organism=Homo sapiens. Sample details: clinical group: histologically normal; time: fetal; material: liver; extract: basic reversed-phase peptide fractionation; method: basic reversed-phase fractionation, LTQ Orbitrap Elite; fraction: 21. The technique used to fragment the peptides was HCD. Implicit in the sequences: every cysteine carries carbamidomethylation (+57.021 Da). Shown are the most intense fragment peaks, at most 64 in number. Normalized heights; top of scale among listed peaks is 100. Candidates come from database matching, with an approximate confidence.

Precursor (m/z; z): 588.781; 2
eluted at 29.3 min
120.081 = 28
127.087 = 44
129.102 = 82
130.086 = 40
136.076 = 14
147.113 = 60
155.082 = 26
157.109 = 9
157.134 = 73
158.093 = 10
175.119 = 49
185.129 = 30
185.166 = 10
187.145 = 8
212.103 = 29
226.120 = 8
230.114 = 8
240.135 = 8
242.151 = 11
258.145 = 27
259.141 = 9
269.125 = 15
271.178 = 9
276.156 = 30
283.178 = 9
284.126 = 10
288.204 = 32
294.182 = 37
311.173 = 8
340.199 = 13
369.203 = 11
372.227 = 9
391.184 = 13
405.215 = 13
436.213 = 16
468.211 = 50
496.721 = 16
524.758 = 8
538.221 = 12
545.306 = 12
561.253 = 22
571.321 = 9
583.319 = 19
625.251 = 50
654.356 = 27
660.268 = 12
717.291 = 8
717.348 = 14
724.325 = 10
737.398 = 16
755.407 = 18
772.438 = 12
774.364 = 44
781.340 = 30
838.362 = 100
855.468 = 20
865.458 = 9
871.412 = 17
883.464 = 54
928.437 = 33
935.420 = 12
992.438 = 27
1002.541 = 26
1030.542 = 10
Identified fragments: 147.113 (y1) | 276.156 (y2) | 391.184 (y3) | 538.221 (y4) | 625.251 (y5) | 724.325 (y6) | 781.340 (y7) | 838.362 (y8) | 935.420 (y9) | 468.211 (y9²⁺) | 992.438 (y10) | 496.721 (y10²⁺) | 185.129 (b2) | 242.151 (b3) | 129.102 (y1-H2O) | 130.086 (y1-NH3) | 258.145 (y2-H2O) | 561.253 (y5-CH4SO) | 774.364 (y8-CH4SO) | 871.412 (y9-CH4SO) | 436.213 (y9-CH4SO²⁺) | 928.437 (y10-CH4SO) | 157.134 (a2) | 212.103 (int(GPG)) | 269.125 (int(GPGG)) | 311.173 (int(PGGV))
Top candidate: ALGPGGVSM[Oxidation]DEK
Conf.: 99%
Molecular formula: C48H81N13O19S
Calculated monoisotopic mass: 1175.5492 Da
Explained intensity: 57%
Species: Homo sapiens
Observed mass: 1175.547 Da
Order not shown by the fragments: A1-L2